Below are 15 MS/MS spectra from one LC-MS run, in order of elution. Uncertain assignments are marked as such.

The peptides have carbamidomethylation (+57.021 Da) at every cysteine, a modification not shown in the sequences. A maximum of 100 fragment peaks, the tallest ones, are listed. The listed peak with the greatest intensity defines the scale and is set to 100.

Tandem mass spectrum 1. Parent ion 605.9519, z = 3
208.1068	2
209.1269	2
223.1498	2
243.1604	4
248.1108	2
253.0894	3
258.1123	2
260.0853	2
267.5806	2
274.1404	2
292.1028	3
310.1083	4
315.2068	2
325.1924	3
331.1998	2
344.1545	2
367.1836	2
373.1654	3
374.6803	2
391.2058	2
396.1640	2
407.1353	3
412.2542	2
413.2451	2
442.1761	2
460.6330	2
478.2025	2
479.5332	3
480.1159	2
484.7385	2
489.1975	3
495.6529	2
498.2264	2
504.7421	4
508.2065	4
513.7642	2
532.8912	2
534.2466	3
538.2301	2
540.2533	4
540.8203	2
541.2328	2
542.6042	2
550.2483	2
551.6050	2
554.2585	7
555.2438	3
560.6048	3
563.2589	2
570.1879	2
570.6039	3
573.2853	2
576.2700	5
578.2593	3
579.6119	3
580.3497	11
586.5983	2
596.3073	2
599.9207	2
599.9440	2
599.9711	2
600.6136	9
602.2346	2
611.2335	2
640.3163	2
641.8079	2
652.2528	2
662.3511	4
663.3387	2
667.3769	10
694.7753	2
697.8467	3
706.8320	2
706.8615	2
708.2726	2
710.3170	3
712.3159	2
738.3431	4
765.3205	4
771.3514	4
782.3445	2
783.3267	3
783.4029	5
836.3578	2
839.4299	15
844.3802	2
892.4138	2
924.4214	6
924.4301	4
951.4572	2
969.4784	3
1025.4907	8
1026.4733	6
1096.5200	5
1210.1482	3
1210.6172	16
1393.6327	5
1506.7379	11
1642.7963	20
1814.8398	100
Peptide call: GDHLDKPEFDKEQ(+0.98)EK 30%
Precursor neutral mass: 1814.834 Da
Fragment matches: 534.2466 = y4+; 924.4301 = y7+; 1393.6327 = y11+; 1506.7379 = y12+; 538.2301 = b5+; 892.4138 = b8+; 641.8079 = b11++; 292.1028 = b3-H2O+; 599.9440 = precursor-H2O+++

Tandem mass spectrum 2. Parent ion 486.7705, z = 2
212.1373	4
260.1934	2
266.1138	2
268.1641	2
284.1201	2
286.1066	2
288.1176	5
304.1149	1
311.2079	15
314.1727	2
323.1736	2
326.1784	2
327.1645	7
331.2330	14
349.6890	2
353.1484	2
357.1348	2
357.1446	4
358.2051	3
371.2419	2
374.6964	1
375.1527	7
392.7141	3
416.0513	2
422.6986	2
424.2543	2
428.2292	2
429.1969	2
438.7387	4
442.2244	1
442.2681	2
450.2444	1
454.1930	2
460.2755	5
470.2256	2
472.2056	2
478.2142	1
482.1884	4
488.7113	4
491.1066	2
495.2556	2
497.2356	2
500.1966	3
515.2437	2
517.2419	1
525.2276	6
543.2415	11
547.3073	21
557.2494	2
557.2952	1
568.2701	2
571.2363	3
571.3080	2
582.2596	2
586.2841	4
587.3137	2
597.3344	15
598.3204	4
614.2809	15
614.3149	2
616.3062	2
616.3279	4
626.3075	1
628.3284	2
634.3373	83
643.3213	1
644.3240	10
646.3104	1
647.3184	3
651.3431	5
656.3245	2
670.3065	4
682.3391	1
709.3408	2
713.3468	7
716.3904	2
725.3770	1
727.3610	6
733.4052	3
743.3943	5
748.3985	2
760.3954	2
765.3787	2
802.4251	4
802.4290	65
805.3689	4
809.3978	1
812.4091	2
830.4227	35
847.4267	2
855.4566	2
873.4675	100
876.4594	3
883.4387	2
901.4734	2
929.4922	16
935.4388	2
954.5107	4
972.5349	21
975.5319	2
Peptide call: VAS(-18.01)VSSEALK 90%
Modified residues: dehydration on S3; Chemical formula: C42H73N11O15; Bond coverage: 8 of 9; Precursor neutral mass: 971.526 Da
Fragment matches: 260.1934 = y2+; 331.2330 = y3+; 460.2755 = y4+; 547.3073 = y5+; 634.3373 = y6+; 733.4052 = y7+; 802.4290 = y8+; 873.4675 = y9+; 713.3468 = b8+; 442.2681 = y4-H2O+; 616.3279 = y6-H2O+; 716.3904 = y7-NH3+; 358.2051 = y7-H2O++; 392.7141 = y8-H2O++; 855.4566 = y9-H2O+; 428.2292 = y9-H2O++; 495.2556 = b6-H2O+; 212.1373 = a3+; 972.5349 = precursor+; 288.1176 = int. SEA; 304.1149 = int. SSE; 314.1727 = int. EAL; 327.1645 = int. AS(-18.01)VS; 375.1527 = int. SSEA

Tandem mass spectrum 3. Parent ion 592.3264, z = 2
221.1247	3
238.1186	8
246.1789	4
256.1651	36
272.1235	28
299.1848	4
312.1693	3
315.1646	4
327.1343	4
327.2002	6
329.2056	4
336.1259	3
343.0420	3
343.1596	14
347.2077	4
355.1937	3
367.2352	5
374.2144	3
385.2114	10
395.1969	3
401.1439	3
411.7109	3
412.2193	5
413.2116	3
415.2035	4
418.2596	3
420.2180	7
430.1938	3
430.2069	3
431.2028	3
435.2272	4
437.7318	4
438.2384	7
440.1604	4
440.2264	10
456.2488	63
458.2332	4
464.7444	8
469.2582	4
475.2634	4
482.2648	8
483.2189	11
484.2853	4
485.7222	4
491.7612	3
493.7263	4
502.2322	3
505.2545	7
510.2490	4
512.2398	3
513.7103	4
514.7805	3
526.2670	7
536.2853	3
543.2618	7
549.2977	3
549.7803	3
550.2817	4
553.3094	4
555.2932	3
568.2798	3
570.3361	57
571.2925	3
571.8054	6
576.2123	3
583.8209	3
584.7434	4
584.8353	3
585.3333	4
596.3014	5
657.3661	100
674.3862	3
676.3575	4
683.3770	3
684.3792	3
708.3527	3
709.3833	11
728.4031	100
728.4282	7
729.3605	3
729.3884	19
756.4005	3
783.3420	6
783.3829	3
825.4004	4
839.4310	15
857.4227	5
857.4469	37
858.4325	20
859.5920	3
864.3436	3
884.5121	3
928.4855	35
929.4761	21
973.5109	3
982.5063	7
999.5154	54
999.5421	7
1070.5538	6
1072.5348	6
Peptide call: LAAAEASIQT(-18.01)AR 65%
Precursor neutral mass: 1182.638 Da
Fragment matches: 570.3361 = y5+; 657.3661 = y6+; 728.4031 = y7+; 857.4469 = y8+; 928.4855 = y9+; 464.7444 = y9++; 999.5154 = y10+; 1070.5538 = y11+; 256.1651 = b3+; 327.2002 = b4+; 456.2488 = b5+; 312.1693 = y3-NH3+; 440.2264 = y4-NH3+; 553.3094 = y5-NH3+; 839.4310 = y8-H2O+; 420.2180 = y8-H2O++; 982.5063 = y10-NH3+; 438.2384 = b5-H2O+; 596.3014 = b7-H2O+; 709.3833 = b8-H2O+; 272.1235 = int. AAE; 343.1596 = int. AAAE; 412.2193 = int. SIQT(-18.01)

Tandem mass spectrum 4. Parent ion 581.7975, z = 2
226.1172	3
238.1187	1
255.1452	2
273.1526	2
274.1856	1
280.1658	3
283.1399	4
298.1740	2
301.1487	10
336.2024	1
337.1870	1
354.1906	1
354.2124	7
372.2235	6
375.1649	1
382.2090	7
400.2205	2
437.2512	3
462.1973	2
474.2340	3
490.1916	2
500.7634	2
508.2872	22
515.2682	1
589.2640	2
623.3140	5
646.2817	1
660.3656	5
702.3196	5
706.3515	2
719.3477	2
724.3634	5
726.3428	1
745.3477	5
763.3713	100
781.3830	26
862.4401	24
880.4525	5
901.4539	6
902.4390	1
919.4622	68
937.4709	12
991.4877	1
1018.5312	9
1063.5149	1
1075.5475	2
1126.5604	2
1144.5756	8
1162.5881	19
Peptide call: GSVGVGT(-18.01)DAYVR 75%
Precursor neutral mass: 1161.580 Da
Fragment matches: 274.1856 = y2+; 437.2512 = y3+; 508.2872 = y4+; 623.3140 = y5+; 706.3515 = y6+; 763.3713 = y7+; 862.4401 = y8+; 919.4622 = y9+; 1018.5312 = y10+; 301.1487 = b4+; 400.2205 = b5+; 726.3428 = b9+; 901.4539 = y9-H2O+; 902.4390 = y9-NH3+; 500.7634 = y10-H2O++; 226.1172 = b3-H2O+; 283.1399 = b4-H2O+; 382.2090 = b5-H2O+; 372.2235 = a5+; 1162.5881 = precursor+

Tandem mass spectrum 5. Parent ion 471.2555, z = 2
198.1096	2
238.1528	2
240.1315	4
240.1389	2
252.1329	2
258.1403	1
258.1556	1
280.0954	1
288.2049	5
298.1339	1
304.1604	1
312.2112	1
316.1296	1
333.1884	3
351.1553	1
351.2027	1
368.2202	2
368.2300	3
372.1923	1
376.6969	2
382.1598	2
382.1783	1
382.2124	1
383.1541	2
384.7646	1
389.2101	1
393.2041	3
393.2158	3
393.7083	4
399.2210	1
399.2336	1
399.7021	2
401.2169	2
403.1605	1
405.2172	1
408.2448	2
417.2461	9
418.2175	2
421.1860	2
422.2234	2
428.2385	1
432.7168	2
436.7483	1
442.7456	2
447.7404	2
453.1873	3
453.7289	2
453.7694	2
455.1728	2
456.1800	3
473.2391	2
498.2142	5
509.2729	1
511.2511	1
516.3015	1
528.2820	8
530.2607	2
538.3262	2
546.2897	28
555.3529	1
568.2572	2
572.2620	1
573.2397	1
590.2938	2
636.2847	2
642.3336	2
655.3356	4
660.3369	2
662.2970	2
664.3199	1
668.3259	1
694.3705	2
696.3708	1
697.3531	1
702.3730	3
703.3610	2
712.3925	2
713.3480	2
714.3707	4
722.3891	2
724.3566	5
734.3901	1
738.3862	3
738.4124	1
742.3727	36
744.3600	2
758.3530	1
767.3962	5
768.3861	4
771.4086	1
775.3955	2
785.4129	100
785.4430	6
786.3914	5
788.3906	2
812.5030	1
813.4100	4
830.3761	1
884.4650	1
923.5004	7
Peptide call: GVAS(-18.01)VEELR 85%
Modified residues: dehydration on S4; Chemical formula: C40H68N12O14; Bond coverage: 7 of 8; Precursor neutral mass: 940.496 Da
Fragment matches: 288.2049 = y2+; 417.2461 = y3+; 546.2897 = y4+; 714.3707 = y6+; 785.4129 = y7+; 393.2158 = y7++; 442.7456 = y8++; 767.3962 = b8+; 399.2336 = y3-H2O+; 528.2820 = y4-H2O+; 696.3708 = y6-H2O+; 697.3531 = y6-NH3+; 768.3861 = y7-NH3+

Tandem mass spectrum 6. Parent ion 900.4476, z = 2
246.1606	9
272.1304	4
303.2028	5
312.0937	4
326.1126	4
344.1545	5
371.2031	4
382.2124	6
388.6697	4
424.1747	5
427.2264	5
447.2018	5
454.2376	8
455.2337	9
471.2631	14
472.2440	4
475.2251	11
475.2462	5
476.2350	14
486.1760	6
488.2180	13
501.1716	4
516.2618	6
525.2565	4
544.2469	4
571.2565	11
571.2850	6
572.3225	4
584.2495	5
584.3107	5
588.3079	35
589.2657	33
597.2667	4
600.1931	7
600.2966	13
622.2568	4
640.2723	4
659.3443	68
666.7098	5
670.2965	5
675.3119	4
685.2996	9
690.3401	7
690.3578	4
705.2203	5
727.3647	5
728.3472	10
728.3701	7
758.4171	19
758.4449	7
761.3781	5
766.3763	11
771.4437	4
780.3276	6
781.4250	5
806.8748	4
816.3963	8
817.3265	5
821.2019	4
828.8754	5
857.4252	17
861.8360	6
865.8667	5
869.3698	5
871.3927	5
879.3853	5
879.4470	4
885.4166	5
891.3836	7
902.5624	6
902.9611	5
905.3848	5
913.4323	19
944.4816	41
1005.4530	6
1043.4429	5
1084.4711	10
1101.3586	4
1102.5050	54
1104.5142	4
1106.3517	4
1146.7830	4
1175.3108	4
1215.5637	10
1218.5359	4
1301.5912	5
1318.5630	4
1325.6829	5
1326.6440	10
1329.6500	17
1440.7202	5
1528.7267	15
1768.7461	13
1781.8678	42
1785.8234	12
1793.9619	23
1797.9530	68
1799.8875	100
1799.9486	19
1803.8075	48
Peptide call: AVTQAEQQGEVALNDAR 99%
Modified residues: none; Chemical formula: C73H122N24O29; Bond coverage: 11 of 16; Precursor neutral mass: 1798.881 Da
Fragment matches: 246.1606 = y2+; 475.2251 = y4+; 588.3079 = y5+; 659.3443 = y6+; 758.4171 = y7+; 944.4816 = y9+; 1329.6500 = y12+; 1528.7267 = y14+; 471.2631 = b5+; 600.2966 = b6+; 728.3472 = b7+; 913.4323 = b9+; 1325.6829 = b13+; 344.1545 = y3-NH3+; 571.2850 = y5-NH3+; 806.8748 = y15-NH3++; 382.2124 = b4-H2O+; 454.2376 = b5-NH3+; 1799.8875 = precursor+

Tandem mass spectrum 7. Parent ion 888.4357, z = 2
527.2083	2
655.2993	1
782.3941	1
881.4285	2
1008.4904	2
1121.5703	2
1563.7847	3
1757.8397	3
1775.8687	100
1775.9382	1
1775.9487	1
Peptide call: PDGAADKIQNAATGQYR 90%
Modified residues: none; Chemical formula: C74H118N24O27; Bond coverage: 4 of 16; Precursor neutral mass: 1774.857 Da
Fragment matches: 1008.4904 = y9+; 1121.5703 = y10+; 1563.7847 = y15+; 782.3941 = y15++; 527.2083 = b6+; 655.2993 = b7+; 1775.8687 = precursor+

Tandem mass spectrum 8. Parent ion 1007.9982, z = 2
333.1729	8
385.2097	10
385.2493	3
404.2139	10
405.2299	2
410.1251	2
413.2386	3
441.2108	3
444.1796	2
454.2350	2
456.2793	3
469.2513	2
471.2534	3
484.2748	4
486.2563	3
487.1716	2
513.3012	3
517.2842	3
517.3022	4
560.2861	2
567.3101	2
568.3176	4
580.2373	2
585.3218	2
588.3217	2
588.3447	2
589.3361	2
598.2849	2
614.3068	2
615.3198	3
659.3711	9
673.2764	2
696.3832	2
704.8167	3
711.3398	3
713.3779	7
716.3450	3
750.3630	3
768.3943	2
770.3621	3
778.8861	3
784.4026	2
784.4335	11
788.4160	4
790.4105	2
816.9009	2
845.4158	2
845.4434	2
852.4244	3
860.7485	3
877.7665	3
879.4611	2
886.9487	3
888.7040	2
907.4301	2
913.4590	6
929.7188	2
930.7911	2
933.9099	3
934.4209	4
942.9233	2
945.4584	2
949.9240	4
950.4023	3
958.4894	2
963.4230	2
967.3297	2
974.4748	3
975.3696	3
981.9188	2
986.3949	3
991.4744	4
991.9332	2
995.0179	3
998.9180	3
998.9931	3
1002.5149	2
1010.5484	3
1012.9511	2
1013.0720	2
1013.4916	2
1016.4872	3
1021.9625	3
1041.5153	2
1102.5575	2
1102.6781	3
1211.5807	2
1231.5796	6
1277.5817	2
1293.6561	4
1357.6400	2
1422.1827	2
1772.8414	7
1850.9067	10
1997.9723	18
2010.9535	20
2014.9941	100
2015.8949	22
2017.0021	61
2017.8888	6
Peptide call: DRNSEVDPEALEAALAASR via the M+1 peak 30%; or AGLADDAADLAN(+0.98)EKAALADAK 20%
Precursor neutral mass: 2013.982 Da (M+1 peak)
Fragment matches under the best match: 517.3022 = y5+; 588.3447 = y6+; 659.3711 = y7+; 788.4160 = y8+; 704.8167 = b13-H2O++; 998.9931 = precursor-NH3++

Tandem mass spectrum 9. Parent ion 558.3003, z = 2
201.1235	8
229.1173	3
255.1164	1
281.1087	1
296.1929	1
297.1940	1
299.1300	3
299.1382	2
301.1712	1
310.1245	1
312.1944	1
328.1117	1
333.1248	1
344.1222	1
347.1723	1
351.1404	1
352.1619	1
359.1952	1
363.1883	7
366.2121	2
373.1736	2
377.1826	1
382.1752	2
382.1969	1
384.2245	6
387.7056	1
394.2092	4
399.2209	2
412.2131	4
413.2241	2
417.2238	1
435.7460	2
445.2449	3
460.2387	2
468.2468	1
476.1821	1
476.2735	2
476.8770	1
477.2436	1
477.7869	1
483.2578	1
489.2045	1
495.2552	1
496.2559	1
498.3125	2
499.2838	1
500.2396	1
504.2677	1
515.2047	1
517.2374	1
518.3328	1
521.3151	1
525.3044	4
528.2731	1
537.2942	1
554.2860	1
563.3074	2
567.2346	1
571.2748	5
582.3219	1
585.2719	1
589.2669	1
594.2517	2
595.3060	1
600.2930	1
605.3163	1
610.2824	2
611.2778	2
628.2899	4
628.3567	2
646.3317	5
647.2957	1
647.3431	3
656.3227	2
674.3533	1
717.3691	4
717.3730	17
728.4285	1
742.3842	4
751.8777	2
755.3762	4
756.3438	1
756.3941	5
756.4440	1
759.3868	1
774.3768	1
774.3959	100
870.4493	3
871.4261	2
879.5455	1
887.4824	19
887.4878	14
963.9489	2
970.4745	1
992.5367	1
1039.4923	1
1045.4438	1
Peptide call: DLLGAT(-18.01)SITDK 75%; or DLLGATS(-18.01)ITDK 10%
Positional isomers that this scan does not fully resolve.
Precursor neutral mass: 1114.586 Da
Fragment matches under the best match: 363.1883 = y3+; 476.2735 = y4+; 563.3074 = y5+; 646.3317 = y6+; 717.3730 = y7+; 359.1952 = y7++; 774.3959 = y8+; 387.7056 = y8++; 887.4824 = y9+; 229.1173 = b2+; 399.2209 = b4+; 756.3941 = y8-H2O+; 870.4493 = y9-NH3+; 201.1235 = a2+

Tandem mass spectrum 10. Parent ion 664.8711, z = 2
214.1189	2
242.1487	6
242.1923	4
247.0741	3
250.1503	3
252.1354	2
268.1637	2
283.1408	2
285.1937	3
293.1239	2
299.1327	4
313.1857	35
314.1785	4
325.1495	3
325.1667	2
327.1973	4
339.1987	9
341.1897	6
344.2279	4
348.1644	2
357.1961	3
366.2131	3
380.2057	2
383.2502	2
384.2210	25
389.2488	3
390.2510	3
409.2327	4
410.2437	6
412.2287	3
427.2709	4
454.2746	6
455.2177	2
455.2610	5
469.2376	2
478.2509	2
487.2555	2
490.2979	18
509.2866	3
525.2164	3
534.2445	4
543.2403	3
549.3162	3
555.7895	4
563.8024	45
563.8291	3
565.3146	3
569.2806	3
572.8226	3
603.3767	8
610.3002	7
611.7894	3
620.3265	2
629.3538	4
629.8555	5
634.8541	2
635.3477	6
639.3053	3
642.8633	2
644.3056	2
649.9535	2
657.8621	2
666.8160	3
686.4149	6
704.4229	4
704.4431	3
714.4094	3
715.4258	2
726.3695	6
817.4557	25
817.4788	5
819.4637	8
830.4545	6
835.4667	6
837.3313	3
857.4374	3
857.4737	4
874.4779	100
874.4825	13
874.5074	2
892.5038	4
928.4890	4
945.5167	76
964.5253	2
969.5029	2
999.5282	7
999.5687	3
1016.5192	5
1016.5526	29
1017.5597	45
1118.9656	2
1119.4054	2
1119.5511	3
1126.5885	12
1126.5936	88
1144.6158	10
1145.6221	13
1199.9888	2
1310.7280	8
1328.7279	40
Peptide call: not identified
Precursor neutral mass: 1327.728 Da

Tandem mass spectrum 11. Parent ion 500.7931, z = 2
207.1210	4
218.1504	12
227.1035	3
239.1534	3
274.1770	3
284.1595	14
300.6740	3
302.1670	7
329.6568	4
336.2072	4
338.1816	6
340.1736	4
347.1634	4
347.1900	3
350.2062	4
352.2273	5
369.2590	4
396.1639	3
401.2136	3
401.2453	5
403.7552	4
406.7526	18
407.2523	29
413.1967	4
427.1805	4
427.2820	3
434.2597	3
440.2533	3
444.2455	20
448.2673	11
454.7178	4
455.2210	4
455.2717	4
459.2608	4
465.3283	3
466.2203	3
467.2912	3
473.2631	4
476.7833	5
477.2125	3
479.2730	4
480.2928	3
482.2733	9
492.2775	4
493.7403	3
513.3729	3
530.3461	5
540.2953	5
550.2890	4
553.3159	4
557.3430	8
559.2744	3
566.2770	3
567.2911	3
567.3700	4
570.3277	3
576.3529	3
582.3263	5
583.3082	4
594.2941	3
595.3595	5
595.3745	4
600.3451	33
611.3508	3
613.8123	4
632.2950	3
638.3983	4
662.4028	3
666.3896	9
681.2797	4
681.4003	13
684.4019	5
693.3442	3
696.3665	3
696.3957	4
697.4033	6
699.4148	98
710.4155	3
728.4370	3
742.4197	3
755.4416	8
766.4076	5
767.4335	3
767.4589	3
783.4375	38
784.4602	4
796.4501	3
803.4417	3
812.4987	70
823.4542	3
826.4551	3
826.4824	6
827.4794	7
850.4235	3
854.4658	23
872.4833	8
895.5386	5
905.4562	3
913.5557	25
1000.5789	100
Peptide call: STIVRPEAK 99%
Modified residues: none; Chemical formula: C43H77N13O14; Bond coverage: 8 of 8; Precursor neutral mass: 999.572 Da
Fragment matches: 218.1504 = y2+; 347.1900 = y3+; 444.2455 = y4+; 600.3451 = y5+; 300.6740 = y5++; 699.4148 = y6+; 350.2062 = y6++; 812.4987 = y7+; 406.7526 = y7++; 913.5557 = y8+; 302.1670 = b3+; 401.2453 = b4+; 557.3430 = b5+; 783.4375 = b7+; 854.4658 = b8+; 582.3263 = y5-H2O+; 681.4003 = y6-H2O+; 895.5386 = y8-H2O+; 448.2673 = y8-H2O++; 284.1595 = b3-H2O+; 766.4076 = b7-NH3+; 274.1770 = a3+; 755.4416 = a7+; 826.4824 = a8+; 492.2775 = precursor-NH3++; 1000.5789 = precursor+; 227.1035 = int. PE; 369.2590 = int. IVR; 482.2733 = int. VRPE

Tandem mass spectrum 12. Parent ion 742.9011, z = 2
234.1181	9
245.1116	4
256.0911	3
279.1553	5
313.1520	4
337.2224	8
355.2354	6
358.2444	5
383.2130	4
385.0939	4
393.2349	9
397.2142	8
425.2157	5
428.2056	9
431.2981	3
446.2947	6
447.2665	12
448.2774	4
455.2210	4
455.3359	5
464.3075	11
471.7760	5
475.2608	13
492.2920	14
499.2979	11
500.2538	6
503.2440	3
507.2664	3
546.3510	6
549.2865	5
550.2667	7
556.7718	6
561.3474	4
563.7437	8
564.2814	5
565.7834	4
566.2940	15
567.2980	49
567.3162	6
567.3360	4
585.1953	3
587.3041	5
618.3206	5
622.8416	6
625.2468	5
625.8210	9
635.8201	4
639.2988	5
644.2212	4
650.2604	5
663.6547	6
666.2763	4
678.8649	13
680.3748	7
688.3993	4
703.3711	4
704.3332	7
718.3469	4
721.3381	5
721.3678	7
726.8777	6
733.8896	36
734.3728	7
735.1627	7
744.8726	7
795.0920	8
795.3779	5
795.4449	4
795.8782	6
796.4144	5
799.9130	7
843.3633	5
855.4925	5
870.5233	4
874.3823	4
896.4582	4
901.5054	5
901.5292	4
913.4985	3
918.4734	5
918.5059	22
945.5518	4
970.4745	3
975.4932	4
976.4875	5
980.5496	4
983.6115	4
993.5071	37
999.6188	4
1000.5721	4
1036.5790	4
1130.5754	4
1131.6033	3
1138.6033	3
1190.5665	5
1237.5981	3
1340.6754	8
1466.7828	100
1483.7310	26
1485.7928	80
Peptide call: QLLHPTIDPSAHR 99%
Modified residues: none; Chemical formula: C65H105N21O19; Bond coverage: 6 of 12; Precursor neutral mass: 1483.788 Da
Fragment matches: 383.2130 = y3+; 567.2980 = y5+; 896.4582 = y8+; 993.5071 = y9+; 1130.5754 = y10+; 565.7834 = y10++; 678.8649 = y12++; 355.2354 = b3+; 492.2920 = b4+; 918.5059 = b8+; 549.2865 = y5-H2O+; 550.2667 = y5-NH3+; 975.4932 = y9-H2O+; 976.4875 = y9-NH3+; 337.2224 = b3-H2O+; 475.2608 = b4-NH3+; 393.2349 = b7-H2O++; 733.8896 = precursor-H2O++

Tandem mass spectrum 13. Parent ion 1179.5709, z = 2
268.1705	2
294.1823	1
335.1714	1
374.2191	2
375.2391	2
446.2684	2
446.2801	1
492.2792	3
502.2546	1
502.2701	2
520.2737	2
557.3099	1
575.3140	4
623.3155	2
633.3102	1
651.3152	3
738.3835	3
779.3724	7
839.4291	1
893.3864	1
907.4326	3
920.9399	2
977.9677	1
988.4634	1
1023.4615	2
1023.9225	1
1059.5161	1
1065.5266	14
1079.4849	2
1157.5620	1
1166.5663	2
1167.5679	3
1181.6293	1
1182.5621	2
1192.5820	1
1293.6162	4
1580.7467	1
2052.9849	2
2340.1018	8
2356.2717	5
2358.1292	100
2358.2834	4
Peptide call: AYATLMQQN(+0.98)GLTPETYEASLR 95%
Modified residues: deamidation on N9; Chemical formula: C102H160N26O36S; Bond coverage: 13 of 20; Precursor neutral mass: 2357.127 Da
Fragment matches: 375.2391 = y3+; 446.2684 = y4+; 575.3140 = y5+; 738.3835 = y6+; 839.4291 = y7+; 1065.5266 = y9+; 1166.5663 = y10+; 2052.9849 = y18+; 520.2737 = b5+; 651.3152 = b6+; 779.3724 = b7+; 907.4326 = b8+; 1079.4849 = b10+; 1192.5820 = b11+; 1293.6162 = b12+; 557.3099 = y5-H2O+; 502.2701 = b5-H2O+; 633.3102 = b6-H2O+; 492.2792 = a5+; 2358.1292 = precursor+; 1167.5679 = y10+ 13C

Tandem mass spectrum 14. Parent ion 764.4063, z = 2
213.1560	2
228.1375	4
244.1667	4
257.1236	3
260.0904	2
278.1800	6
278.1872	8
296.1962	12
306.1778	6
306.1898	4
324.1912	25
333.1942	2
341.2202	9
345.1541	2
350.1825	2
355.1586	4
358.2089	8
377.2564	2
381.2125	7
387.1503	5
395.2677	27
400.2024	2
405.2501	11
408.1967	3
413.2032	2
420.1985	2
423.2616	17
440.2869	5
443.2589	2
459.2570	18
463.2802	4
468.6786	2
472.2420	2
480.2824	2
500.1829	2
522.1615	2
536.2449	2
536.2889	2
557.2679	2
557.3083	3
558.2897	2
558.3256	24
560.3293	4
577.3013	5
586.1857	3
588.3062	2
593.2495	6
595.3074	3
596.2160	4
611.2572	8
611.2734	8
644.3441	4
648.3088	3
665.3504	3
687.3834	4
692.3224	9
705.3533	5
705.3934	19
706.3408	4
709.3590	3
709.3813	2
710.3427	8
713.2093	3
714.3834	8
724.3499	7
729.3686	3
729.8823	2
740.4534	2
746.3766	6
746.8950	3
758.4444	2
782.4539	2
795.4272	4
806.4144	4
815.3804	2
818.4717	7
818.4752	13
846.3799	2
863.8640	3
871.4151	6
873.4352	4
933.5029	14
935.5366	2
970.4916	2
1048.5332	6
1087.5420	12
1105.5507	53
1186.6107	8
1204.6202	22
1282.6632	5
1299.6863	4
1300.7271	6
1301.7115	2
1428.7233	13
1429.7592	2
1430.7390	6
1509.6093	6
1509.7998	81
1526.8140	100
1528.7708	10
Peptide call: VQ(-17.03)LVGDDLFVTNPK 60%
Precursor neutral mass: 1526.798 Da
Fragment matches: 244.1667 = y2+; 358.2089 = y3+; 459.2570 = y4+; 558.3256 = y5+; 705.3934 = y6+; 818.4752 = y7+; 933.5029 = y8+; 1048.5332 = y9+; 1105.5507 = y10+; 1204.6202 = y11+; 1428.7233 = y13+; 324.1912 = b3+; 423.2616 = b4+; 480.2824 = b5+; 595.3074 = b6+; 710.3427 = b7+; 970.4916 = b9+; 687.3834 = y6-H2O+; 1087.5420 = y10-H2O+; 1186.6107 = y11-H2O+; 1299.6863 = y12-H2O+; 306.1778 = b3-H2O+; 405.2501 = b4-H2O+; 577.3013 = b6-H2O+; 692.3224 = b7-H2O+; 296.1962 = a3+; 395.2677 = a4+; 381.2125 = int. Q(-17.03)LVG; 387.1503 = int. VGDD

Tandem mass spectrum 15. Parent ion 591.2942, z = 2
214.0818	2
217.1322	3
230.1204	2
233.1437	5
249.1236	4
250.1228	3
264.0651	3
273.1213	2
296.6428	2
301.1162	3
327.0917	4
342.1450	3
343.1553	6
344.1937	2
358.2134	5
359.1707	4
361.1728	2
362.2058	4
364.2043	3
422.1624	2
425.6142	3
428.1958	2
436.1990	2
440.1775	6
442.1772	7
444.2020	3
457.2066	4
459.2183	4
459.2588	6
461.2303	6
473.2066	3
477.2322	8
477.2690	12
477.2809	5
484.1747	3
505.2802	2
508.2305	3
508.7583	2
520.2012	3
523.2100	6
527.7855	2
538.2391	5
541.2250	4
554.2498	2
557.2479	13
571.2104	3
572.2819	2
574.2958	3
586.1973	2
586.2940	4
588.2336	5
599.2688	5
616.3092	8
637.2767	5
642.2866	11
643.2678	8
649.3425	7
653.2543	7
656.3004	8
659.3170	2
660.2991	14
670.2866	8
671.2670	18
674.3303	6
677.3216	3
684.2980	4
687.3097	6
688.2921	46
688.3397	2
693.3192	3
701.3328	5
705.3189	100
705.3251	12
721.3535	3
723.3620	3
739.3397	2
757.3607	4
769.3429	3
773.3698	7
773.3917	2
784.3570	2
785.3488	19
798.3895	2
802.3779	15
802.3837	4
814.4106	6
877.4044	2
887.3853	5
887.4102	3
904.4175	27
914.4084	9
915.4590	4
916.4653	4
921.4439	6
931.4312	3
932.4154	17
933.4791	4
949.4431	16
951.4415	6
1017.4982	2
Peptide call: FTLDNNPFLT 99%
Modified residues: none; Chemical formula: C55H80N12O17; Bond coverage: 6 of 9; Precursor neutral mass: 1180.574 Da
Fragment matches: 477.2690 = y4+; 933.4791 = y8+; 249.1236 = b2+; 362.2058 = b3+; 477.2322 = b4+; 705.3189 = b6+; 802.3779 = b7+; 949.4431 = b8+; 459.2588 = y4-H2O+; 574.2958 = y5-NH3+; 688.3397 = y6-NH3+; 915.4590 = y8-H2O+; 1017.4982 = y9-NH3+; 344.1937 = b3-H2O+; 459.2183 = b4-H2O+; 687.3097 = b6-H2O+; 688.2921 = b6-NH3+; 784.3570 = b7-H2O+; 785.3488 = b7-NH3+; 931.4312 = b8-H2O+; 932.4154 = b8-NH3+; 677.3216 = a6+; 921.4439 = a8+; 358.2134 = int. PFL; 359.1707 = int. NPF; 457.2066 = int. LDNN; 916.4653 = y8-H2O+ 13C

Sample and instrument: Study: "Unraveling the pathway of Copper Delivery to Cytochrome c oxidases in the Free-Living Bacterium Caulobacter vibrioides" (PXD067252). Organism of origin: Caulobacter vibrioides NA1000. Sample details: strain: NA1000; material: whole cells. Digestion was done with trypsin. Acquisition instrument: timsTOF Pro.